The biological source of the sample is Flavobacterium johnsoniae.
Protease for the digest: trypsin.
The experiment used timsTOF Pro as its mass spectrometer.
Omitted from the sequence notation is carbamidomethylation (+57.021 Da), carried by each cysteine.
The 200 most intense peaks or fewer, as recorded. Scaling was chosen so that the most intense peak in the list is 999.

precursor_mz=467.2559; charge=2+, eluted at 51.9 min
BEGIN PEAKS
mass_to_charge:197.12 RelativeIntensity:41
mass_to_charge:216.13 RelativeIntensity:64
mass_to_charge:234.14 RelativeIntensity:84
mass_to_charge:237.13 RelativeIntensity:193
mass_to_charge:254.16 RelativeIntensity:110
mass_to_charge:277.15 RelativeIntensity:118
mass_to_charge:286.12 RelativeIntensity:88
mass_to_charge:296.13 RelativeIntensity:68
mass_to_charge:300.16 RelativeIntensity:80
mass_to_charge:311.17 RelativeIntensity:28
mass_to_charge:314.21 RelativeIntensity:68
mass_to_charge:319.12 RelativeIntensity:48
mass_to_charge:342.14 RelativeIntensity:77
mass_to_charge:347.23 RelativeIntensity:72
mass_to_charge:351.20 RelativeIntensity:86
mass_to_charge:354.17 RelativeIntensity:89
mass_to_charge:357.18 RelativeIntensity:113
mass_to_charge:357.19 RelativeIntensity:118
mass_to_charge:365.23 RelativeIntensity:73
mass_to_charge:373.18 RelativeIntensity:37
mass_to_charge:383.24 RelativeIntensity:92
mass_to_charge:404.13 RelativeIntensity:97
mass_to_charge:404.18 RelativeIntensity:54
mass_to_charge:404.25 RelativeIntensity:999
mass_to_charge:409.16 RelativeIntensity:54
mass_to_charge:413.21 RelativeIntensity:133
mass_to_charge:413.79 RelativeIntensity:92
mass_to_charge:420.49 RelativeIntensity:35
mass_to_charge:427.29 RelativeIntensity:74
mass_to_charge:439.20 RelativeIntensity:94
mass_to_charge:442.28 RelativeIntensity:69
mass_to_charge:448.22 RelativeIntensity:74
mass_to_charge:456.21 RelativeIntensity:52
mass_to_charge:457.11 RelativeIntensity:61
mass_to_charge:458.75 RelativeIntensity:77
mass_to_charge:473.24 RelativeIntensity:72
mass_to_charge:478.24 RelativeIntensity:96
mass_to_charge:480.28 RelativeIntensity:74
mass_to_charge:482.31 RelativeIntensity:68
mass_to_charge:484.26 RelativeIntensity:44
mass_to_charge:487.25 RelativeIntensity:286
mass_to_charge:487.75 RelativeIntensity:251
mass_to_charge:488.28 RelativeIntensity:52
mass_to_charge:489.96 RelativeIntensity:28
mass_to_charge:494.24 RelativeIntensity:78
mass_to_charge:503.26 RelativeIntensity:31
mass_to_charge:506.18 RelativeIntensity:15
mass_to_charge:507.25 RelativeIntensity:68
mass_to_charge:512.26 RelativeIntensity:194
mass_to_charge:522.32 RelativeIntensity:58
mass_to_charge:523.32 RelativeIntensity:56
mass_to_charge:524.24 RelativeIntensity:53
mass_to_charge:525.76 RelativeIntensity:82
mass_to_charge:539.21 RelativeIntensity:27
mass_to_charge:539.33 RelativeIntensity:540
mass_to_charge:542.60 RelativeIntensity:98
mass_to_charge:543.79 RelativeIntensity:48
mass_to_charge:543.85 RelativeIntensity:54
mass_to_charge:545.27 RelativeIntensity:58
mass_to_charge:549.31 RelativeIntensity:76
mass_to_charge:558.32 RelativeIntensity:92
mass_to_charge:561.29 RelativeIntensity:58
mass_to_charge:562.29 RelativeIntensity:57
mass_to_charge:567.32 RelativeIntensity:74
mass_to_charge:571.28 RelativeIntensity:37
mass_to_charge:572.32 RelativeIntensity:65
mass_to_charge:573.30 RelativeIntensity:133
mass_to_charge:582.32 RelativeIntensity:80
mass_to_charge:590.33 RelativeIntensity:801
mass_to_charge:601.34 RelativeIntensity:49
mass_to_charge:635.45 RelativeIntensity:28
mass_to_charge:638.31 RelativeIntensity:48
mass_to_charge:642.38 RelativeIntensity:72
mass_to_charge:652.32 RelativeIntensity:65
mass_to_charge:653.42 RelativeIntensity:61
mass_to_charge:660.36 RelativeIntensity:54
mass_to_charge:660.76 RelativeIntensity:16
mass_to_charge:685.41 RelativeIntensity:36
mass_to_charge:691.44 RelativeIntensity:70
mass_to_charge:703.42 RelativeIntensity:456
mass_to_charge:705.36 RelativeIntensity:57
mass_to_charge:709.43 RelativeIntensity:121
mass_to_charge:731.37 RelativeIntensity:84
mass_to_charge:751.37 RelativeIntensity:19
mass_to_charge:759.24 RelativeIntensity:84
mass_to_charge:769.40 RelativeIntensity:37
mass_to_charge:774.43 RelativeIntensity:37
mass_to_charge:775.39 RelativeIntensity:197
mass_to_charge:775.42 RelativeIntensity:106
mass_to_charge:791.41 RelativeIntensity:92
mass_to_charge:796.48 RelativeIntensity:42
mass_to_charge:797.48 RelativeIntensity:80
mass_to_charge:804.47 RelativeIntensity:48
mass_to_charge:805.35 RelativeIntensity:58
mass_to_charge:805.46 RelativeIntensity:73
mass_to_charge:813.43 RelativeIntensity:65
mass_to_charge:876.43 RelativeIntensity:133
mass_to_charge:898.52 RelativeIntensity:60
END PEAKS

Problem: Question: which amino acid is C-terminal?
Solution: Lysine, i.e. K.

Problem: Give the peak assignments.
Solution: 234.14 -> y2; 347.23 -> y3; 404.25 -> y4; 590.33 -> y5; 703.42 -> y6; 804.47 -> y7; 216.13 -> y2-H2O; 572.32 -> y5-H2O; 573.30 -> y5-NH3; 685.41 -> y6-H2O; 512.26 -> b4-H2O; 769.40 -> b7-H2O; 357.19 -> int. LWG

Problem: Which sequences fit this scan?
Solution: ETLWGISK
Probability: 99%

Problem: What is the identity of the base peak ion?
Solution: The identity of the m/z 404.25 peak is y4: the last 4 residues (GISK), charge 1+.